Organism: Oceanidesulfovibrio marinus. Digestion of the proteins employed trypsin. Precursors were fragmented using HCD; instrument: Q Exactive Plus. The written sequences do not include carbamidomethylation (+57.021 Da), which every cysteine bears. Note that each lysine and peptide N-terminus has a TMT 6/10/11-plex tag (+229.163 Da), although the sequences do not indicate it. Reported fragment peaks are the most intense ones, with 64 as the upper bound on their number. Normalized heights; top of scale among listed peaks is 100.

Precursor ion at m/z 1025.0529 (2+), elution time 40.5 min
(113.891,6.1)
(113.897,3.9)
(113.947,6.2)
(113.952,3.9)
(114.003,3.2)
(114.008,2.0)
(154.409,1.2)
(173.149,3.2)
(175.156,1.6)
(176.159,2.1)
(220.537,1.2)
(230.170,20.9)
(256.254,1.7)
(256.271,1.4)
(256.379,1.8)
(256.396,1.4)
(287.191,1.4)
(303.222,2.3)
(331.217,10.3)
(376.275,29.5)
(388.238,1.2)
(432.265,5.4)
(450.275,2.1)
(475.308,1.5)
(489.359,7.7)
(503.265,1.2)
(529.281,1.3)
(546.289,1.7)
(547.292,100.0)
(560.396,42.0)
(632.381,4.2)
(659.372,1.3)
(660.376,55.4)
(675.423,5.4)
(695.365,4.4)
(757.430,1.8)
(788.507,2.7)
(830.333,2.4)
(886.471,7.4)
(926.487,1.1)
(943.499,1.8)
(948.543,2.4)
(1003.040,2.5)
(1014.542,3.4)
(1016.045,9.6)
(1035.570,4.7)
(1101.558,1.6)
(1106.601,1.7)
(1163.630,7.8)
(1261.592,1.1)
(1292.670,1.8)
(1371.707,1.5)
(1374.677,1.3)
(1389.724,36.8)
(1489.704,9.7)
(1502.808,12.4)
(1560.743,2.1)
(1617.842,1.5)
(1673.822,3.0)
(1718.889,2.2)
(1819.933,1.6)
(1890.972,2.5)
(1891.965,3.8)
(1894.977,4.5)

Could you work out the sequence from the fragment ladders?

The precursor ion (m/z 1025.0529, charge 2+) has a neutral mass of 2048.091 Da.

The y-ion series, read from the C-terminus, with a start of 19.018 (water plus a proton):
y1 376.275: +357.257 = K(+229.16)
y2 489.359: +113.084 = L/I
y3 560.396: +71.037 = A
y4 675.423: +115.027 = D
y5 788.507: +113.084 = L/I
y6 948.543: +160.036 = C(+57.02)
y7 1035.570: +87.027 = S
y8 1106.601: +71.031 = A
y9 1163.630: +57.029 = G
y10 1292.670: +129.040 = E
y11 1389.724: +97.054 = P
y12 1502.808: +113.084 = L/I
y13 1617.842: +115.034 = D
y14 1718.889: +101.047 = T
From the last y ion to the intact peptide (MH+): 330.21 = T with the terminal +229.16

For the b series, read from the N-terminus and start from a proton (1.007):
b1 331.217: +330.210 = T with the terminal +229.16
b2 432.265: +101.048 = T
b3 547.292: +115.027 = D
b4 660.376: +113.084 = L/I
b5 757.430: +97.054 = P
b6 886.471: +129.041 = E
b7 943.499: +57.028 = G
b9 1101.558: +158.059 = a mass that would fit A + S, or G + T
b10 1261.592: +160.034 = C(+57.02)
b11 1374.677: +113.085 = L/I
b12 1489.704: +115.027 = D
b13 1560.743: +71.039 = A
b14 1673.822: +113.079 = L/I
Gap from the last b ion to MH+ - H2O: 357.27 = K(+229.16)

Spectrum assigned to TTDIPEGASCLDALK (calc. 2048.087 Da). These steps cannot tell L from I.

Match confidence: 0.99
Annotated peaks: tag ion 230.17; a1 303.22; b1 331.22; y1 376.28; b2 432.27; y2 489.36; b3-H2O 529.28; b3 547.29; y3 560.40; a4 632.38; b4 660.38; y4 675.42; y11++ 695.37; b5 757.43; y5 788.51; b6 886.47; b7 943.50; y6 948.54; precursor-H2O++ 1016.05; y7 1035.57; b9 1101.56; y8 1106.60; y9 1163.63; b10 1261.59; y10 1292.67; y11-H2O 1371.71; b11 1374.68; y11 1389.72; b12 1489.70; y12 1502.81; b13 1560.74; y13 1617.84; b14 1673.82; y14 1718.89